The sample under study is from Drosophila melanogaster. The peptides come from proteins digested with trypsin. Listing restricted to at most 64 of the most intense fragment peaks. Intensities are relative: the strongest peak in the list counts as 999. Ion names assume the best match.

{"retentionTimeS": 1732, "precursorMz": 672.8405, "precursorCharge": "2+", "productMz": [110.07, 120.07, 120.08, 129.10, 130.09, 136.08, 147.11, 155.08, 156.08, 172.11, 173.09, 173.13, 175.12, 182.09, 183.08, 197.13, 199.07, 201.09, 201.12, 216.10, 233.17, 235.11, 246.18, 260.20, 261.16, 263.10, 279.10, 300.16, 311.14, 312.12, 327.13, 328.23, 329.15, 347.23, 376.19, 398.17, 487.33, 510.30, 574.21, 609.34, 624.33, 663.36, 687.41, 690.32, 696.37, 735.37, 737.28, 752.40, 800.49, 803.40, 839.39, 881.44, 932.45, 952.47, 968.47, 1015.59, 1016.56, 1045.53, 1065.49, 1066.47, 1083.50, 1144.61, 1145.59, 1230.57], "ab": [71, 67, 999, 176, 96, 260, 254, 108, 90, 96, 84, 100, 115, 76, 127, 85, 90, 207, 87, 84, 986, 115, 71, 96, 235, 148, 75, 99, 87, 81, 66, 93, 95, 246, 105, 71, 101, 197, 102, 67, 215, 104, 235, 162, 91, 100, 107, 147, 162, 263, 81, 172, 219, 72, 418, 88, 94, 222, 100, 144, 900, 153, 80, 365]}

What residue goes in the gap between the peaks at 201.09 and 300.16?
Spacing 99.07 -> valine (V), residue mass 99.07.

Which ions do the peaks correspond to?
y1 +R 175.12, y6 690.32, y7 +L 803.40, y8 +E 932.45, y9 +L 1045.53, y10 +V 1144.61, b2 +EA 201.09, b3 +V 300.16, b2-H2O 183.08, a2 173.09

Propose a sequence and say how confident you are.
EAVLELNASNER, almost certain, 99%

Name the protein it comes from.
Replication factor C subunit 2 (RfC4, P53034), residues 80 to 91.

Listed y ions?
y1, y6, y7, y8, y9 and y10.

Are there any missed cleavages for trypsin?
No missed sites.

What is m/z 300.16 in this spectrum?
Assignment for m/z 300.16: b3, i.e. the first 3 residues (EAV), charge 1+.